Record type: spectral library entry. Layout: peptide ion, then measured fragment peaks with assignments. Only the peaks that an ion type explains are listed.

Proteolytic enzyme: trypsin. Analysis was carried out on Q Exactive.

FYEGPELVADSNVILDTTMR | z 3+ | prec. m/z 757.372
120.080   211 Imm-F
136.075   245 Imm-Y
159.075   50 int(EG-CO)
175.119   151 y1
187.071   83 int(EG)
202.082   68 int(SN)
227.102   104 int(PE)
283.144   376 a2
301.150   123 int(SNV)
311.139   213 b2
340.186   105 int(PEL)
397.208   89 int(GPEL)
508.255   426 y4
623.281   440 y5
736.365   843 y6
836.383   308 b7
849.451   999 y7
935.454   134 b8
948.518   179 y8
1149.594   92 y10
1335.646   100 y12
Conf.: secure, 99%

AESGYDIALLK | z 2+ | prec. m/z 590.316
129.102   220 y1-H2O
130.086   62 y1-NH3
136.075   230 Imm-Y
147.113   318 y1
173.092   999 a2
201.087   602 b2
260.197   195 y2
300.155   113 int(DIA)
373.282   128 y3
423.151   110 int(SGYD)
444.319   188 y4
557.404   209 y5
672.430   180 y6
835.500   83 y7
892.512   135 y8
979.548   405 y9
Conf.: secure, 99%

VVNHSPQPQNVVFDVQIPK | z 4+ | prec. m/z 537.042
120.081   659 Imm-F
129.102   294 y1-H2O
130.086   252 y1-NH3
147.113   259 y1
171.149   255 a2
226.155   169 y2-H2O
244.166   799 y2
340.161   639 int(PQN)
343.162   268 int(DVQ)
357.248   180 y3
362.172   190 int(VFD)
381.699   142 b7(2+)
439.233   293 int(PQNV)
490.232   249 int(FDVQ)
494.255   236 b9(2+)
551.276   322 b10(2+)
584.378   231 y5
600.809   178 b11(2+)
699.404   205 y6
762.388   999 b7
846.469   545 y7
945.534   145 y8
Conf.: secure, 99%

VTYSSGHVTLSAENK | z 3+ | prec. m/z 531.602
110.071   177 Imm-H
129.102   559 y1-H2O
130.086   163 y1-NH3
136.076   745 Imm-Y
147.113   252 y1
173.129   999 a2
183.113   110 b2-H2O
195.088   77 int(GH)
201.123   448 b2
237.124   493 int(TY-CO)
237.135   63 int(HV)
244.129   165 y2-NH3
261.156   509 y2
265.118   94 int(TY)
282.120   120 int(SGH)
369.152   157 int(SSGH)
372.188   102 y3-H2O
390.199   119 y3
461.234   141 y4
499.768   137 y9(2+)
528.278   114 y10(2+)
548.267   251 y5
571.794   101 y11(2+)
572.295   123 y11(2+) M+1
606.305   51 y12-H2O(2+)
606.803   54 y12-H2O(2+) M+1
615.309   311 y12(2+)
661.351   163 y6
696.839   239 y13(2+)
714.321   83 b7-H2O
732.333   197 b7
747.366   177 y14(2+)
762.400   536 y7
861.468   331 y8
914.440   55 b9-H2O
932.448   49 b9
998.523   58 y9
1142.575   70 y11
1229.608   101 y12
Conf.: secure, 99%

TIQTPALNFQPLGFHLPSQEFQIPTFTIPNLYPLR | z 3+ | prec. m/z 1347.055
110.071   39 Imm-H
120.081   39 Imm-F
169.097   99 int(PA)
175.119   47 y1
184.108   44 int(PN-CO)
185.092   85 int(PS)
187.144   369 a2
199.108   45 int(TP)
202.119   55 int(QT-CO)
212.103   142 int(PN)
215.139   152 b2
230.114   177 int(QT)
242.150   35 int(IQ)
270.145   49 int(TPA)
276.135   32 int(FQ)
282.181   76 int(PAL)
325.187   48 b3-H2O
342.157   48 int(GFH)
343.198   190 b3
368.229   66 y3-NH3
385.256   114 y3
396.224   84 int(PALN)
426.234   47 b4-H2O
442.192   37 int(PSQE)
444.245   78 b4
447.223   38 int(PTFT)
543.293   81 int(PALNF)
548.319   66 y4
552.293   90 int(PLGFH)
665.377   171 int(PLGFHL)
671.350   80 int(PALNFQ)
717.320   54 int(PSQEFQ)
872.499   423 y7
985.582   60 y8
1086.634   94 y9
1233.699   42 y10
1334.745   60 y11
1431.799   999 y12
1463.290   36 y25(2+)
1463.785   82 y25(2+) M+1
1544.882   114 y13
1672.952   33 y14
1820.016   46 y15
2261.198   160 y19
Conf.: secure, 99%